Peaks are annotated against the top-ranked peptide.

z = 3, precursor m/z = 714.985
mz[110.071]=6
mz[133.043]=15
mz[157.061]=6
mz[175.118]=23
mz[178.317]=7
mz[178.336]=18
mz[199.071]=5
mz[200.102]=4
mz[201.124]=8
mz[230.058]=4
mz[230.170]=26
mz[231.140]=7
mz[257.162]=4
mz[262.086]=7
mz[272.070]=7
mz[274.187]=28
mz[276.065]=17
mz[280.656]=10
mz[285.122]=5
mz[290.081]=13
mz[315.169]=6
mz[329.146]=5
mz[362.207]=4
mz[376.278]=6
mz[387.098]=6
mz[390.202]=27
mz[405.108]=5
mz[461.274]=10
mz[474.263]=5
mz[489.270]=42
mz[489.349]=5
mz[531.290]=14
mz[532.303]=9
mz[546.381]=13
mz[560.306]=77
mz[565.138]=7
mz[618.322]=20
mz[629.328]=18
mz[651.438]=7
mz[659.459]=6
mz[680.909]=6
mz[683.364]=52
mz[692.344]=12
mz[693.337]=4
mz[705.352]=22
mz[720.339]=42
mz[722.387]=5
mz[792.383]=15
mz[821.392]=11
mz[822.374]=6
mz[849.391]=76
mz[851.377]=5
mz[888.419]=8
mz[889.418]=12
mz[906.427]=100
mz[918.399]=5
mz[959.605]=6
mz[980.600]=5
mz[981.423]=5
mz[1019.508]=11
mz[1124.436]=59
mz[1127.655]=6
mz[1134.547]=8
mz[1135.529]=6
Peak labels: 175.12 (y1 +R); 274.19 (y2 +V); 474.26 (y4 +AE); 531.29 (y5 +G); 618.32 (y6 +S); 705.35 (y7 +S); 792.38 (y8 +S); 906.43 (y10 +GG); 1019.51 (y11 +L); 1134.55 (y12 +D); 390.20 (b1 +[TMT6plex]-C[Carbamidomethyl]); 489.27 (b2 +V); 560.31 (b3 +A); 720.34 (b4 +C[Carbamidomethyl]); 849.39 (b5 +E); 1124.44 (b7 +C[Carbamidomethyl]D); 257.16 (y2-17); 888.42 (y10-18); 362.21 (a1); 461.27 (a2); 532.30 (a3); 692.34 (a4); 262.09 (int. C[Carbamidomethyl]E-28); 272.07 (int. C[Carbamidomethyl]E-18); 276.07 (int. C[Carbamidomethyl]D); 290.08 (int. C[Carbamidomethyl]E); 315.17 (int. LGGS); 387.10 (int. EC[Carbamidomethyl]D-18); 405.11 (int. EC[Carbamidomethyl]D); 565.14 (int. C[Carbamidomethyl]EC[Carbamidomethyl]D); 133.04 (imm. C(cam)); 230.17 (tag ion)
Suggested sequence: [TMT6plex]-C[Carbamidomethyl]VAC[Carbamidomethyl]EC[Carbamidomethyl]DLGGSSSGAEVR (prob. 99%)
Molecular formula: C80[13C]4H140N25[15N]O33S3; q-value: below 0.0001; Organism: Homo sapiens; Measured neutral mass: 2141.933 Da; Stretches of unproven order: A15-E16

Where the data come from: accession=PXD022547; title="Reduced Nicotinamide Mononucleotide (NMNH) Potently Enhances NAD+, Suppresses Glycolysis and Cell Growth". Sample origin: Homo sapiens. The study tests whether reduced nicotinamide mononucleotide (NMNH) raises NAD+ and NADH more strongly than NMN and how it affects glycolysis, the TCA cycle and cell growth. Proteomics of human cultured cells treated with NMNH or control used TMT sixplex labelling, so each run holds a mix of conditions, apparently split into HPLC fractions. Sample details: material: cultured cells. The proteins underwent trypsin digestion. Acquisition: HCD on Orbitrap Fusion Lumos.